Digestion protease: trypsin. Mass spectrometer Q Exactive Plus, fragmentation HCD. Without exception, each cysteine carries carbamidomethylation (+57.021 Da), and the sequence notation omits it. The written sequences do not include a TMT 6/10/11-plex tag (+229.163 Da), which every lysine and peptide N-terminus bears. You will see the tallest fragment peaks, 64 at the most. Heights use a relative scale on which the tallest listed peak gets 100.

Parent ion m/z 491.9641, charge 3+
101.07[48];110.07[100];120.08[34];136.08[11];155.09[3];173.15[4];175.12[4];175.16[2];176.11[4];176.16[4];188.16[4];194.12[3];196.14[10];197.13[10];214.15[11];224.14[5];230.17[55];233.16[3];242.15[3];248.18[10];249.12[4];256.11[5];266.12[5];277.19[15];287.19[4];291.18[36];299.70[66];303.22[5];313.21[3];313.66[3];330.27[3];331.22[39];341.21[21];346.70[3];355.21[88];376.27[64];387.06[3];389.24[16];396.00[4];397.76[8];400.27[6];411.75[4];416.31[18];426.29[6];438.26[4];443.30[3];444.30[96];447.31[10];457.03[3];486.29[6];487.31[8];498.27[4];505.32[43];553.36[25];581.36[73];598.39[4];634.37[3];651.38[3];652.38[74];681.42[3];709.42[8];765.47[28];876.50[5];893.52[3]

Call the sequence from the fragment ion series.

The uncharged mass of the precursor at m/z 491.9641 (3+) is 1472.870 Da.

y fragments, read from the C-terminus, starting with one water and one proton (19.018):
y1 376.27: +357.25 = K(+229.16)
y2 505.32: +129.05 = E
y3 652.38: +147.06 = F
y4 765.47: +113.09 = L/I
y5 893.52: +128.05 = Q
What remains between the final y ion and the whole peptide (MH+)? 580.36 = a gap that this step does not resolve

b series, read from the N-terminus, beginning at a proton (1.007):
b1 331.22: +330.21 = T with the terminal +229.16
b2 444.30: +113.08 = L/I
b3 581.36: +137.06 = H
b4 709.42: +128.06 = Q

The peptide comes out as TLHQIFEK, calculated mass 1472.876 Da. Telling L from I takes more than these masses.

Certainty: near certain
Fragment matches:
101.07	immonium Q
110.07	immonium H
120.08	immonium F
214.15	internal QI-CO
230.17	cleaved tag
242.15	internal QI
266.12	internal HQ
291.18	b(3)++
303.22	a(1)
331.22	b(1)
346.70	b(4)-NH3++
355.21	b(4)++
376.27	y(1)
411.75	b(5)++
416.31	a(2)
426.29	b(2)-H2O
438.26	y(5)-H2O++
444.30	b(2)
486.29	precursor-NH3+++
487.31	y(2)-H2O
505.32	y(2)
553.36	a(3)
581.36	b(3)
652.38	y(3)
681.42	a(4)
709.42	b(4)
765.47	y(4)
876.50	y(5)-NH3
893.52	y(5)